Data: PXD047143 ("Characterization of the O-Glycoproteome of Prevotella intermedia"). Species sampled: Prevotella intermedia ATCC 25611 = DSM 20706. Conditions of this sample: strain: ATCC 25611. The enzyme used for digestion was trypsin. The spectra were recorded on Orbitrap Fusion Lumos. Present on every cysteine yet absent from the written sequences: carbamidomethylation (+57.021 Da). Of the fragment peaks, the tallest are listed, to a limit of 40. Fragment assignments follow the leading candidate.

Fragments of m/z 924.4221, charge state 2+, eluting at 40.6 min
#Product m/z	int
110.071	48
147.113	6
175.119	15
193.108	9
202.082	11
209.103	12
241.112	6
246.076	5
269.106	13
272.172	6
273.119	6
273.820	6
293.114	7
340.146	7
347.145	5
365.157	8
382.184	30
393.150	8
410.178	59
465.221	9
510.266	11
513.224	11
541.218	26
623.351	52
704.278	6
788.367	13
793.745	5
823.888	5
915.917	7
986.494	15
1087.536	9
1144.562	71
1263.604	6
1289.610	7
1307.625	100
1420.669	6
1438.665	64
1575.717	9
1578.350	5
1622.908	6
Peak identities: 110.071 is imm H, 175.119 is y1, 202.082 is b2, 209.103 is int(AH), 241.112 is int(HM-CO), 269.106 is int(HM), 273.119 is b3, 340.146 is int(AHM), 382.184 is a4, 393.150 is b4-NH3, 410.178 is b4, 510.266 is y4, 513.224 is a5, 541.218 is b5, 623.351 is y5, 704.278 is b6, 788.367 is y13^2, 823.888 is y14^2, 986.494 is y8, 1087.536 is y9, 1144.562 is y10, 1289.610 is y11-H2O, 1307.625 is y11, 1438.665 is y12, 1575.717 is y13
Interpretation: NSAHMYGTTFDISFTR (prob. 99%)
Calculated monoisotopic mass: 1846.8308 Da
Intensity explained: 86%
Order not shown by the fragments: N1-S2, T9-D11, S13-T15